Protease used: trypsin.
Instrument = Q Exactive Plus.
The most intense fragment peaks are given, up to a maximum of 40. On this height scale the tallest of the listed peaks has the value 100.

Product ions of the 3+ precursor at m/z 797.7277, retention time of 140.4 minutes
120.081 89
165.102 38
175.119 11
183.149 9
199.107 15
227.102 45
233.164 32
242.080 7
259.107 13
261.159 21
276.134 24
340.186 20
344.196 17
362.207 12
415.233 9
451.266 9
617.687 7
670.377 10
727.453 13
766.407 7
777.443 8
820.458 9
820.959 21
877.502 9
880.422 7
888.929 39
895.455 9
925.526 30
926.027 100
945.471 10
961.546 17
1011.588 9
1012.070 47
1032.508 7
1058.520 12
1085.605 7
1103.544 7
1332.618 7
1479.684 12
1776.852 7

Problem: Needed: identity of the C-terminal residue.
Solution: The residue is arginine (R).

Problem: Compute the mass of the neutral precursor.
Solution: Taking the proton mass 1.00728 off the m/z and then multiplying by 3 gives 2390.161 Da.

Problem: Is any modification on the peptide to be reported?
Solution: No.

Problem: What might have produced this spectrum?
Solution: FQPELPTVFNDAHELSDYIR
Confidence: secure

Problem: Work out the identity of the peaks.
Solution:
y1 175.119
y3 451.266
y6 766.407
y7 895.455
y8 1032.508
y9 1103.544
y11 1332.618
y12 1479.684
y15 1776.852
y15^2 888.929
y16^2 945.471
y18^2 1058.520
b2 276.134
y15-NH3^2 880.422
b2-NH3 259.107
internal PEL 340.186
immonium F 120.081

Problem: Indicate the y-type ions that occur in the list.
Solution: y1, y3, y6, y7, y8, y9, y11, y12, y15, y16 and y18.